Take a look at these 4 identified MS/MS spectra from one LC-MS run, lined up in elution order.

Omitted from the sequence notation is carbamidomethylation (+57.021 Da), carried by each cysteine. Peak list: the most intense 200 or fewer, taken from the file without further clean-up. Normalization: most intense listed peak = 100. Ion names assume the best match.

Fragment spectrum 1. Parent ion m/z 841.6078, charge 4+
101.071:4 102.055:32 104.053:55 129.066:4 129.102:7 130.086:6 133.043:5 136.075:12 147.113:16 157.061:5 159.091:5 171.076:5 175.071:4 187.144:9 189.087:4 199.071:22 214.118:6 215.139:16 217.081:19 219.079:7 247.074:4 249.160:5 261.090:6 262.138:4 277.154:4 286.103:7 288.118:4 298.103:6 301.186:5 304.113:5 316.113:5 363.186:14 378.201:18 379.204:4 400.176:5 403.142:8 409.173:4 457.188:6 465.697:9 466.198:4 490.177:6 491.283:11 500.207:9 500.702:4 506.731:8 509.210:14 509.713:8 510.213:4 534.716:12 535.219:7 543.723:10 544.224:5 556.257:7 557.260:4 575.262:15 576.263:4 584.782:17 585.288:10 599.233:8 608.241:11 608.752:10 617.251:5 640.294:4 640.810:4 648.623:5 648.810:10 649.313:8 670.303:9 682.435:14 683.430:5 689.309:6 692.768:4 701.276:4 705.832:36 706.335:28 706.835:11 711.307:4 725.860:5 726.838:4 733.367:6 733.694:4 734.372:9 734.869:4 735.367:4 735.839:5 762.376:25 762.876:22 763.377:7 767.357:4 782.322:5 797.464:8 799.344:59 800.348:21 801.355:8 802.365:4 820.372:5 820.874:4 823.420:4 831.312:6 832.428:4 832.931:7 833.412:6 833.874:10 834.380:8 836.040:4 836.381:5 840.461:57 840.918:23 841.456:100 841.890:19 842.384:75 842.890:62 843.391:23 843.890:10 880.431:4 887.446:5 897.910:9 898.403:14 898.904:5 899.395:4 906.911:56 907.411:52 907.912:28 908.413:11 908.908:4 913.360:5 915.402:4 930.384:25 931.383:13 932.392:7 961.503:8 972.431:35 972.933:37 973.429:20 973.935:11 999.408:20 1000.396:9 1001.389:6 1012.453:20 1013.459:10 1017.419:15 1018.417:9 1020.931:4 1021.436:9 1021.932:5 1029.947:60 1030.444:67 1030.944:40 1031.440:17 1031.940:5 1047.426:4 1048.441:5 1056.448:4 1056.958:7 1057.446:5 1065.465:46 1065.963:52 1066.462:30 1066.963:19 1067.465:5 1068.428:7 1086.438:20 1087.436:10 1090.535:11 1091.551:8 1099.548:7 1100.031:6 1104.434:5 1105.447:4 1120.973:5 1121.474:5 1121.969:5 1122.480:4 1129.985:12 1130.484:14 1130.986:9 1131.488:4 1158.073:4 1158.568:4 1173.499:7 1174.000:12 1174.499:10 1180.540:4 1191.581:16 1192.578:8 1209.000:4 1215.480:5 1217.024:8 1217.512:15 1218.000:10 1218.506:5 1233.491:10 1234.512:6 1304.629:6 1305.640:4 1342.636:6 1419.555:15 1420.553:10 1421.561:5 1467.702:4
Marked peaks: 147.113 [y_1], 262.138 [y_2], 363.186 [y_3], 575.262 [y_5], 689.309 [y_6], 915.402 [y_8], 1012.453 [y_9], 506.731 [y_9++], 584.782 [y_10++], 648.810 [y_11++], 705.832 [y_12++], 762.376 [y_13++], 906.911 [y_15++], 972.431 [y_16++], 648.623 [y_16+++], 1029.947 [y_17++], 1065.465 [y_18++], 1129.985 [y_19++], 1173.499 [y_20++], 1217.024 [y_21++], 556.257 [b_5], 670.303 [b_6], 799.344 [b_7], 930.384 [b_8], 1017.419 [b_9], 1233.491 [b_11], 1419.555 [b_13], 129.102 [y_1-H2O], 130.086 [y_1-NH3], 640.294 [y_11-NH3++], 833.874 [y_14-NH3++], 897.910 [y_15-H2O++], 898.403 [y_15-NH3++], 1020.931 [y_17-H2O++], 1021.436 [y_17-NH3++], 1056.448 [y_18-H2O++], 1056.958 [y_18-NH3++], 1120.973 [y_19-H2O++], 782.322 [b_7-NH3], 913.360 [b_8-NH3], 999.408 [b_9-H2O], 1000.396 [b_9-NH3], 1086.438 [b_10-H2O], 1215.480 [b_11-H2O], 1121.474 [p+++], 157.061 [int SS-H2O], 175.071 [int SS], 189.087 [int SE-CO], 199.071 [int SE-H2O], 217.081 [int SE], 219.079 [int MS], 247.074 [int DM], 261.090 [int EM], 286.103 [int SSE-H2O], 288.118 [int SEA], 298.103 [int EAD-H2O], 304.113 [int SSE], 316.113 [int EAD], 403.142 [int SEAD], 457.188 [int PTEE], 101.071 [immonium Q], 102.055 [immonium E], 104.053 [immonium M], 133.043 [immonium C(cam)], 557.260 [b_5 iso1], 576.263 [y_5 iso1], 585.288 [y_10++ iso1], 649.313 [y_11++ iso1], 706.335 [y_12++ iso1], 706.835 [y_12++ iso2], 762.876 [y_13++ iso1], 763.377 [y_13++ iso2], 800.348 [b_7 iso1], 801.355 [b_7 iso2], 802.365 [b_7 iso3], 834.380 [y_14-NH3++ iso1], 898.904 [y_15-NH3++ iso1], 907.411 [y_15++ iso1], 907.912 [y_15++ iso2], 908.413 [y_15++ iso3], 931.383 [b_8 iso1], 932.392 [b_8 iso2], 972.933 [y_16++ iso1], 973.429 [y_16++ iso2], 973.935 [y_16++ iso3], 1013.459 [y_9 iso1], 1018.417 [b_9 iso1], 1021.932 [y_17-NH3++ iso1], 1030.444 [y_17++ iso1], 1030.944 [y_17++ iso2], 1031.440 [y_17++ iso3], 1065.963 [y_18++ iso1], 1066.462 [y_18++ iso2], 1066.963 [y_18++ iso3], 1087.436 [b_10-H2O iso1], 1130.484 [y_19++ iso1], 1130.986 [y_19++ iso2], 1131.488 [y_19++ iso3], 1174.000 [y_20++ iso1], 1174.499 [y_20++ iso2], 1420.553 [b_13 iso1], 1421.561 [b_13 iso2]
What it could be: {"VPTEENEMSSEADMECLNQRPPENPDTDK as its M+1 isotope": "90%"}
Modifications: only the fixed ones; Bonds covered: 21 of 28; Organism: Homo sapiens; Measured neutral mass: 3362.402 Da (M+1 peak); Residues whose order the peaks leave open: V1-E5, E15-C16, P22-E23, P25-D26

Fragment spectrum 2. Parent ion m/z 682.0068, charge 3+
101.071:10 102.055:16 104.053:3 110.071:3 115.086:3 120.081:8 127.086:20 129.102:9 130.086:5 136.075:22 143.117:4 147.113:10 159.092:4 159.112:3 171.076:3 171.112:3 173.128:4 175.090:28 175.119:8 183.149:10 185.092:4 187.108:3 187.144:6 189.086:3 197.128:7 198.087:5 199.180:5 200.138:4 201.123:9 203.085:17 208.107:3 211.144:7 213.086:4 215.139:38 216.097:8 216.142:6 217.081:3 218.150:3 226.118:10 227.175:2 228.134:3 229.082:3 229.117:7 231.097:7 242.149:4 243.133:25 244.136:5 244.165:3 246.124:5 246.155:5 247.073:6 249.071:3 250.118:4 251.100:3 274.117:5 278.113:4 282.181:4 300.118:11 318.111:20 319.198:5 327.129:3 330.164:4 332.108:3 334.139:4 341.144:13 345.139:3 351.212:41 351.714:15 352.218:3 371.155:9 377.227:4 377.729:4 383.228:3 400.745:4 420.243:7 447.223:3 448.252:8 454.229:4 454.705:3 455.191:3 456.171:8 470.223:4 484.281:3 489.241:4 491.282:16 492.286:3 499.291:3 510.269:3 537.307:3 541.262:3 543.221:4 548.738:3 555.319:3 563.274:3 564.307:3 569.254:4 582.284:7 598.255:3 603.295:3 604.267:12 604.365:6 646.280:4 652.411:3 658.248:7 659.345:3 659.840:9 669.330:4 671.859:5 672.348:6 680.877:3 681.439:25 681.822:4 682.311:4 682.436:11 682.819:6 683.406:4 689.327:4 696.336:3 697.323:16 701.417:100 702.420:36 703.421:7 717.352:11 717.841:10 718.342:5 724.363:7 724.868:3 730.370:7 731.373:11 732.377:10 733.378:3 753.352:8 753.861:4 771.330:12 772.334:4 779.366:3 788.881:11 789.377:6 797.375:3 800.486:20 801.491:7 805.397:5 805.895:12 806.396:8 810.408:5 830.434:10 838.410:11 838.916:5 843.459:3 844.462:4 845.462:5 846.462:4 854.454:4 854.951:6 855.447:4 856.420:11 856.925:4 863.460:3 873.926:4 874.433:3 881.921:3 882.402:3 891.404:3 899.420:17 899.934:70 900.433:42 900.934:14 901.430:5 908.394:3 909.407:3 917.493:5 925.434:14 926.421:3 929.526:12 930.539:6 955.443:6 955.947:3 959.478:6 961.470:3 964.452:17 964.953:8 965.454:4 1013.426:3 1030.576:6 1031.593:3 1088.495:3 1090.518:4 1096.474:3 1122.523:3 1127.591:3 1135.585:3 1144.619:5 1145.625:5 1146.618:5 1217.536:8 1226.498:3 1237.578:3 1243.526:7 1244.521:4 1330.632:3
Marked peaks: 147.113 [y_1], 218.150 [y_2], 319.198 [y_3], 420.243 [y_4], 491.282 [y_5], 604.365 [y_6], 701.417 [y_7], 351.212 [y_7++], 800.486 [y_8], 400.745 [y_8++], 929.526 [y_9], 1030.576 [y_10], 1144.619 [y_11], 863.460 [y_16++], 203.085 [b_2], 318.111 [b_3], 543.221 [b_5], 658.248 [b_6], 771.330 [b_7], 1013.426 [b_9], 1243.526 [b_11], 129.102 [y_1-H2O], 130.086 [y_1-NH3], 200.138 [y_2-H2O], 201.123 [y_2-NH3], 1127.591 [y_11-NH3], 854.454 [y_16-H2O++], 1096.474 [b_10-H2O], 1226.498 [b_11-NH3], 175.090 [a_2], 282.181 [int PIA], 327.129 [int NTE-H2O], 330.164 [int TEV], 341.144 [int DPQ], 345.139 [int NTE], 383.228 [int PIAT], 454.229 [int PQDL], 456.171 [int DPQD], 582.284 [int PQDLQ], 101.071 [immonium Q], 102.055 [immonium E], 104.053 [immonium M], 351.714 [y_7++ iso1], 352.218 [y_7++ iso2], 492.286 [y_5 iso1], 702.420 [y_7 iso1], 703.421 [y_7 iso2], 772.334 [b_7 iso1], 801.491 [y_8 iso1], 854.951 [y_16-H2O++ iso1], 855.447 [y_16-H2O++ iso2], 1145.625 [y_11 iso1], 1244.521 [b_11 iso1]
What it could be: {"AMDPQDLQNTEVPIATTAK as its M+1 isotope": "90%"}
Modifications: none; Bonds covered: 16 of 18; Organism: Homo sapiens; Measured neutral mass: 2042.999 Da (M+1 peak); Residues whose order the peaks leave open: A1-M2, P4-Q5

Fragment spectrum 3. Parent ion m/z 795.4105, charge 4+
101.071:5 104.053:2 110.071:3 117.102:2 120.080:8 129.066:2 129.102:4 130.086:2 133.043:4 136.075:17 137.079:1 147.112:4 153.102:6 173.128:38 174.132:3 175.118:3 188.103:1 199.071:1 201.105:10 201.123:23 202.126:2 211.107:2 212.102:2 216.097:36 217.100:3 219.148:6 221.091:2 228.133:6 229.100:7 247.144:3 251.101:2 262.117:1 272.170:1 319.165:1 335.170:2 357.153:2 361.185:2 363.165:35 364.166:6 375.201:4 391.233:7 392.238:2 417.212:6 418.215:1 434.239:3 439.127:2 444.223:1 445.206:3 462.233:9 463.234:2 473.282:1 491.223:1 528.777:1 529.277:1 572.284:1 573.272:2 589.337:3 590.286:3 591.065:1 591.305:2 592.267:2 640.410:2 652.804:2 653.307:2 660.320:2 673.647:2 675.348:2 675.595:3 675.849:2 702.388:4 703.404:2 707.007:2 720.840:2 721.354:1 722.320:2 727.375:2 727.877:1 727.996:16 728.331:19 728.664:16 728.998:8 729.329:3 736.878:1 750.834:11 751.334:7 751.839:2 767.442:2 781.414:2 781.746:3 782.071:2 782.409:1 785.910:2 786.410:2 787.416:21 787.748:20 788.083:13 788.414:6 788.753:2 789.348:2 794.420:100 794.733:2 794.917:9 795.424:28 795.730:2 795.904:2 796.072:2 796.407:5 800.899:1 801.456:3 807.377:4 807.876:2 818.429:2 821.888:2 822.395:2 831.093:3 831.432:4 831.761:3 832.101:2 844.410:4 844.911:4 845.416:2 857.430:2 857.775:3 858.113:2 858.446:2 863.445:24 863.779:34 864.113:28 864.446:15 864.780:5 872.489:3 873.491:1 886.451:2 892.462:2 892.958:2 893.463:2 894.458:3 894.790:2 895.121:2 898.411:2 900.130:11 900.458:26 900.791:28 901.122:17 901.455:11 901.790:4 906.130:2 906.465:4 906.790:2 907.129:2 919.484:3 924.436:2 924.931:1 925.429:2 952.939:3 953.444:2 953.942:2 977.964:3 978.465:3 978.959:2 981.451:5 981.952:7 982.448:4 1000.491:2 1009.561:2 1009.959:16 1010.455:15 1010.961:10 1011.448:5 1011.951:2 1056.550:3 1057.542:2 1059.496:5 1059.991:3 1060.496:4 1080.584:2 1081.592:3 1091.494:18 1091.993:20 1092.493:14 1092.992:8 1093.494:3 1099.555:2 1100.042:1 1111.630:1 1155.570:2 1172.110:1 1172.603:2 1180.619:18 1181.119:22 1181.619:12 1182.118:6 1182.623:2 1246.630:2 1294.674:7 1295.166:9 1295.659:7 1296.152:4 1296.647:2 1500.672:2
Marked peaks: 147.112 [y_1], 391.233 [y_3], 589.337 [y_5], 818.429 [y_7], 919.484 [y_8], 1056.550 [y_9], 528.777 [y_9++], 727.375 [y_13++], 1180.619 [y_22++], 787.416 [y_22+++], 831.093 [y_23+++], 1294.674 [y_24++], 863.445 [y_24+++], 906.130 [y_25+++], 216.097 [b_2], 363.165 [b_3], 462.233 [b_4], 590.286 [b_5], 129.102 [y_1-H2O], 130.086 [y_1-NH3], 1172.110 [y_22-NH3++], 199.071 [b_2-NH3], 444.223 [b_4-H2O], 445.206 [b_4-NH3], 572.284 [b_5-H2O], 898.411 [b_8-NH3], 188.103 [a_2], 335.170 [a_3], 434.239 [a_4], 361.185 [int NFV], 375.201 [int FVQ], 101.071 [immonium Q], 104.053 [immonium M], 110.071 [immonium H], 120.080 [immonium F], 217.100 [b_2 iso1], 364.166 [b_3 iso1], 392.238 [y_3 iso1], 463.234 [b_4 iso1], 529.277 [y_9++ iso1], 727.877 [y_13++ iso1], 787.748 [y_22+++ iso1], 788.083 [y_22+++ iso2], 788.414 [y_22+++ iso3], 831.432 [y_23+++ iso1], 831.761 [y_23+++ iso2], 832.101 [y_23+++ iso3], 863.779 [y_24+++ iso1], 864.113 [y_24+++ iso2], 864.446 [y_24+++ iso3], 906.465 [y_25+++ iso1], 1172.603 [y_22-NH3++ iso1], 1181.119 [y_22++ iso1], 1181.619 [y_22++ iso2], 1182.118 [y_22++ iso3], 1295.166 [y_24++ iso1], 1295.659 [y_24++ iso2], 1296.152 [y_24++ iso3]
What it could be: {"TNFVQPMPGEGLRPSLPTQAHTTQPTPFK as its M+1 isotope": "90%"}
Modifications: none; Bonds covered: 13 of 28; Organism: Homo sapiens; Measured neutral mass: 3177.613 Da (M+1 peak); Residues whose order the peaks leave open: T1-N2, P8-L16, P17-A20, T23-Q24, P25-T26, P27-F28

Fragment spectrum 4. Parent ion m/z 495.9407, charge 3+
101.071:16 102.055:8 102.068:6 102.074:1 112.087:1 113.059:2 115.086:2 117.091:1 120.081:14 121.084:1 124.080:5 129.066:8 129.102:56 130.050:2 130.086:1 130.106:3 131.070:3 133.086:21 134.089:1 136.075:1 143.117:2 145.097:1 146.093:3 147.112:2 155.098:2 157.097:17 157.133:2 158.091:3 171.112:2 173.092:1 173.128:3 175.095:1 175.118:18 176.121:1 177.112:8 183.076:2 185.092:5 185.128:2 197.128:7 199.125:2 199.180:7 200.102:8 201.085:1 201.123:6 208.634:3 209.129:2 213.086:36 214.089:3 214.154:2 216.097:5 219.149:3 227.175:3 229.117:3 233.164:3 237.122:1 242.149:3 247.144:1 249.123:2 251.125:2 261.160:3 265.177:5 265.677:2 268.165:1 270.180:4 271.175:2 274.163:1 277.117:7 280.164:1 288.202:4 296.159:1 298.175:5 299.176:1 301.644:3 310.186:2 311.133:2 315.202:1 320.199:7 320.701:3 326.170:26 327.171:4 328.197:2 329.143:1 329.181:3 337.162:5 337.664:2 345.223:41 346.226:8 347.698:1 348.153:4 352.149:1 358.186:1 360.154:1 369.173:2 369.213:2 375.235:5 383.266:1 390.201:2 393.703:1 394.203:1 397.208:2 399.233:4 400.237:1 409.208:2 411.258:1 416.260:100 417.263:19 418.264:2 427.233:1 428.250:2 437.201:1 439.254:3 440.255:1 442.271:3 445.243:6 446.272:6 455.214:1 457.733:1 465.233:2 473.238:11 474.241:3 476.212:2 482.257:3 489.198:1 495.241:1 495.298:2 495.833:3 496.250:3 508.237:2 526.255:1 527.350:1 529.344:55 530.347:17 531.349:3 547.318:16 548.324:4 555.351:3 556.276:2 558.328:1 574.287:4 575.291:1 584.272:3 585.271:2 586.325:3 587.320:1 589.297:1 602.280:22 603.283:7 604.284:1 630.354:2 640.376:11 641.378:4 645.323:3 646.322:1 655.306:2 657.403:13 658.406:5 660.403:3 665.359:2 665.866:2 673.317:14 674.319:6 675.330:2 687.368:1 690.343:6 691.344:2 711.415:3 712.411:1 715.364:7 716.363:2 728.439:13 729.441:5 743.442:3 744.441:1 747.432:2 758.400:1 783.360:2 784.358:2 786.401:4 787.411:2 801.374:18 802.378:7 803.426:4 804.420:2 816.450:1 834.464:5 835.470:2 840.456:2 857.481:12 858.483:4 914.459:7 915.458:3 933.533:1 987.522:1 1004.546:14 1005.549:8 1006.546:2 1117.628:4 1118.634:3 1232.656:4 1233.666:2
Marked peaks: 175.118 [y_1], 288.202 [y_2], 345.223 [y_3], 416.260 [y_4], 208.634 [y_4++], 529.344 [y_5], 265.177 [y_5++], 657.403 [y_6], 728.439 [y_7], 857.481 [y_8], 1004.546 [y_9], 1117.628 [y_10], 1232.656 [y_11], 665.359 [y_12++], 157.097 [b_1], 369.173 [b_3], 482.257 [b_4], 158.091 [y_1-NH3], 271.175 [y_2-NH3], 328.197 [y_3-NH3], 399.233 [y_4-NH3], 640.376 [y_6-NH3], 711.415 [y_7-NH3], 840.456 [y_8-NH3], 987.522 [y_9-NH3], 129.102 [a_1], 129.066 [int AG], 143.117 [int GL-CO], 157.133 [int IA-CO], 171.112 [int GL], 173.092 [int EA-CO], 183.076 [int EA-H2O], 185.092 [int PD-CO], 185.128 [int IA], 200.102 [int AQ], 201.085 [int EA], 201.123 [int DI-CO], 213.086 [int PD], 214.154 [int QI-CO], 229.117 [int DI], 233.164 [int IF-CO], 242.149 [int QI], 249.123 [int FE-CO], 261.160 [int IF], 277.117 [int FE], 311.133 [int EAQ-H2O], 326.170 [int PDI], 329.143 [int EAQ], 348.153 [int FEA], 390.201 [int IFE], 473.238 [int PDIF], 476.212 [int FEAQ], 602.280 [int PDIFE], 673.317 [int PDIFEA], 101.071 [immonium Q], 102.055 [immonium E], 112.087 [immonium R-NH3], 120.081 [immonium F], 102.074 [immonium Q iso1], 121.084 [immonium F iso1], 130.106 [a_1 iso1], 176.121 [y_1 iso1], 214.089 [int PD iso1], 265.677 [y_5++ iso1], 327.171 [int PDI iso1], 346.226 [y_3 iso1], 400.237 [y_4-NH3 iso1], 417.263 [y_4 iso1], 418.264 [y_4 iso2], 474.241 [int PDIF iso1], 530.347 [y_5 iso1], 531.349 [y_5 iso2], 603.283 [int PDIFE iso1], 604.284 [int PDIFE iso2], 641.378 [y_6-NH3 iso1], 658.406 [y_6 iso1], 665.866 [y_12++ iso1], 674.319 [int PDIFEA iso1], 729.441 [y_7 iso1], 858.483 [y_8 iso1], 1005.549 [y_9 iso1], 1006.546 [y_9 iso2], 1118.634 [y_10 iso1], 1233.666 [y_11 iso1]
What it could be: {"(+43.01)-LPDIFEAQIAGLR": "99%"}
Modifications: carbamylation on the N-terminus; Error: +1.0 ppm; Bonds covered: 12 of 12; Organism: Homo sapiens; Measured neutral mass: 1484.800 Da; Residues whose order the peaks leave open: none

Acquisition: The biological source of the sample is Homo sapiens. Sample details: material: primary fallopian tube epithelial cells. enzyme=trypsin. The peptide ions were fragmented by HCD.